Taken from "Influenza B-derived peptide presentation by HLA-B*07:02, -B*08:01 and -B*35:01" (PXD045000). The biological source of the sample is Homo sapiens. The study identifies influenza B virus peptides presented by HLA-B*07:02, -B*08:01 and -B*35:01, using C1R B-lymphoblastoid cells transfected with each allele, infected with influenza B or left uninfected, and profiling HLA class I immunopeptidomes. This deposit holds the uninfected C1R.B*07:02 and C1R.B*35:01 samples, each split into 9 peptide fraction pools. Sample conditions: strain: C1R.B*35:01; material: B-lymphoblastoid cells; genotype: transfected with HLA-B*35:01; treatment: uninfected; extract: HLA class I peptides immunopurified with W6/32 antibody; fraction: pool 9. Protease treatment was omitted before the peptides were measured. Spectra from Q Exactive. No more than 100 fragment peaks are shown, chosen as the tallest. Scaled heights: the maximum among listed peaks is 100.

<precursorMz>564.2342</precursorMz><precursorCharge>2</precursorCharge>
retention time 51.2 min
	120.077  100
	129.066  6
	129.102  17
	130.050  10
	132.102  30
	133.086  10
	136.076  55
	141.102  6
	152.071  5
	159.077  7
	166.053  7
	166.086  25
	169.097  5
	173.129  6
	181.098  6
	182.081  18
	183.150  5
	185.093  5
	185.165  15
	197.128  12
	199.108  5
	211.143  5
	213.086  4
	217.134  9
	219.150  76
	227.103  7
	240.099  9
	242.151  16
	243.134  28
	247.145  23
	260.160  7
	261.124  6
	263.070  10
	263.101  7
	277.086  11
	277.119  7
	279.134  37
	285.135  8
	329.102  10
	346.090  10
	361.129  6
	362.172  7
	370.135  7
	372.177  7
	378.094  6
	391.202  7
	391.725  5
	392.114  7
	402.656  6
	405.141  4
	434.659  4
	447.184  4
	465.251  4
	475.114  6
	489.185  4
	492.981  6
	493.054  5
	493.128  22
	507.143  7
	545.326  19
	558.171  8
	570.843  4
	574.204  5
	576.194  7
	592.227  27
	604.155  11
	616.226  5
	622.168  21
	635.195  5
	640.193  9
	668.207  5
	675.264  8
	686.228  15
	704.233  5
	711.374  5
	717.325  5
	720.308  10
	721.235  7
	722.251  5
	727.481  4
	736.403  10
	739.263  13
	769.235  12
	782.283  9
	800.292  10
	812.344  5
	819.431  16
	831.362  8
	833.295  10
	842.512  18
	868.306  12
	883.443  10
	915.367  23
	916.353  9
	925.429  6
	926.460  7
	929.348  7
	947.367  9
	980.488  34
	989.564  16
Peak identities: 132.102 -> y1 +L, 260.160 -> y2 +Q, 247.145 -> b2 +VF, 362.172 -> b3 +D, 592.227 -> b5 +DD, 739.263 -> b6 +M(ox), 868.306 -> b7 +E, 242.151 -> y2-H2O, 243.134 -> y2-NH3, 372.177 -> y3-NH3, 675.264 -> b6-CH4SO, 219.150 -> a2, 346.090 -> DDD internal, 392.114 -> DM(ox)E internal, 493.128 -> DDDM(ox) internal, 507.143 -> DDM(ox)E internal
Best hit: VFDDDM(ox)EQL
Assignment confidence: 0.99
Theoretical neutral mass: 1126.4489 Da | Share of listed intensity explained: 25% | Cleavages seen: 6 of 8 | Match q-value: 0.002 | From protein: CLIP-associating protein 1 (CLASP1, Q7Z460) | Protein positions: 1285-1293 | Order taken from the database: V1-F2